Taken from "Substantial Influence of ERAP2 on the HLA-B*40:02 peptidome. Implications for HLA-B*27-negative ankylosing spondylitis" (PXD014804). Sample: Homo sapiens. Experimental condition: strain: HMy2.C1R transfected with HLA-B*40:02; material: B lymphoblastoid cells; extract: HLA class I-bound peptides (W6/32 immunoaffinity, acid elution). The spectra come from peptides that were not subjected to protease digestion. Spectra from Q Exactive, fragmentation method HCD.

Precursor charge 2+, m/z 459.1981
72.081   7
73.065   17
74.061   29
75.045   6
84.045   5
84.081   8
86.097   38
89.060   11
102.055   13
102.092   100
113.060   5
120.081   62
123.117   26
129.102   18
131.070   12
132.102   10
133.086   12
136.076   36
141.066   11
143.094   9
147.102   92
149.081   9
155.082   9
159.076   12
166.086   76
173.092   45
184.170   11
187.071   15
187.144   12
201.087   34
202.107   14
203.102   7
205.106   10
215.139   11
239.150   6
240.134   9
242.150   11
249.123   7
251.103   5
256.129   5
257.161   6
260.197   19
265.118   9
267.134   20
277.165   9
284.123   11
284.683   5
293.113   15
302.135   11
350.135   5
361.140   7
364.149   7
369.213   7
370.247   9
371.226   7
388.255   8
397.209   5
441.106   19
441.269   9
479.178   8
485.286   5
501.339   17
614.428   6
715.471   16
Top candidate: ADYEATTF (confidence 95%)
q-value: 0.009 | Neutral mass: 916.382 Da | Stretches of unproven order: A1-D2, A5-T6
Fragment ions:
* 74.061 = immonium T
* 84.045 = immonium E-H2O
* 102.055 = immonium E
* 120.081 = immonium F
* 136.076 = immonium Y
* 159.076 = a2
* 166.086 = y1
* 187.071 = b2
* 249.123 = y2-H2O
* 267.134 = y2
* 284.123 = int(EAT-H2O)
* 302.135 = int(EAT)
* 350.135 = b3
* 364.149 = int(YEA)
* 479.178 = b4